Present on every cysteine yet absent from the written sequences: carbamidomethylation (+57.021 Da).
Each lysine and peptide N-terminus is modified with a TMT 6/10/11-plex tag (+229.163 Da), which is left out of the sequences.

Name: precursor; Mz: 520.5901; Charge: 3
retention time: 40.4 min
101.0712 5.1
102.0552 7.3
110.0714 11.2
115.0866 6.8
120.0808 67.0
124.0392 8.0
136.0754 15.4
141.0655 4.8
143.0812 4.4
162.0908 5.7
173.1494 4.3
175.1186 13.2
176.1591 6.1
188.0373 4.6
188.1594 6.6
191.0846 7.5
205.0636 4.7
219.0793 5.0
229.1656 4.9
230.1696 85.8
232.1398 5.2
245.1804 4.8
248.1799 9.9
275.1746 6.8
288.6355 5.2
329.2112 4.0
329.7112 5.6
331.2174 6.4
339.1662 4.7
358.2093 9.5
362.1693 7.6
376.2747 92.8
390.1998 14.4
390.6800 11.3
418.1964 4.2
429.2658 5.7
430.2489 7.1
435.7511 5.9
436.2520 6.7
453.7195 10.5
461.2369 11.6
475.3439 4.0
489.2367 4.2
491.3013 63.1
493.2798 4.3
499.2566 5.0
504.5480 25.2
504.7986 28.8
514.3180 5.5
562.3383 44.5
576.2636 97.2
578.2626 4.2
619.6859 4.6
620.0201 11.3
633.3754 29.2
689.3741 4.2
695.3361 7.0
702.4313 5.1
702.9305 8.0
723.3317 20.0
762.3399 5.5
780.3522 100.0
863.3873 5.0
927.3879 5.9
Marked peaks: 376.2747 -> y1 +K | 491.3013 -> y2 +D | 562.3383 -> y3 +A | 633.3754 -> y4 +A | 390.1998 -> b1 +C | 461.2369 -> b2 +A | 576.2636 -> b3 +D | 723.3317 -> b4 +F | 780.3522 -> b5 +G | 927.3879 -> b6 +M(ox) | 762.3399 -> b5-H2O | 863.3873 -> b6-CH4SO | 695.3361 -> a4 | 499.2566 -> prec-CH4SO^3 | 115.0866 -> int. AA-CO | 143.0812 -> int. AA | 191.0846 -> int. M(ox)A-CO | 205.0636 -> int. GM(ox) | 219.0793 -> int. M(ox)A | 120.0808 -> F immonium | 230.1696 -> tag ion
Proposed peptides: {"CADFGM(ox)AADK": "99%"}
Precursor mass error: -2.6 ppm | Intensity explained: 68% | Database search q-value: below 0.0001 | Source protein: Propionyl-CoA carboxylase beta chain, mitochondrial (Pccb, Q99MN9) | Residues: 92-101 | Taxon: Mus musculus

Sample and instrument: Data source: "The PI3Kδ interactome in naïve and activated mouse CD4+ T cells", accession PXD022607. Origin (species): Mus musculus. Streptavidin pull-down of p110δ-AviTag or control from lysates; in-gel trypsin digestion; TMT10plex labelling; high-pH reversed-phase fractionation; nLC-MS/MS on Q Exactive Plus with HCD. Conditions of this sample: material: CD4+ T cell blasts; extract: streptavidin affinity purification; mixed: p110δ-AviTag vs control pull-down, unstimulated vs TCR-stimulated. Digest: trypsin. Spectra were recorded on Q Exactive Plus using HCD fragmentation.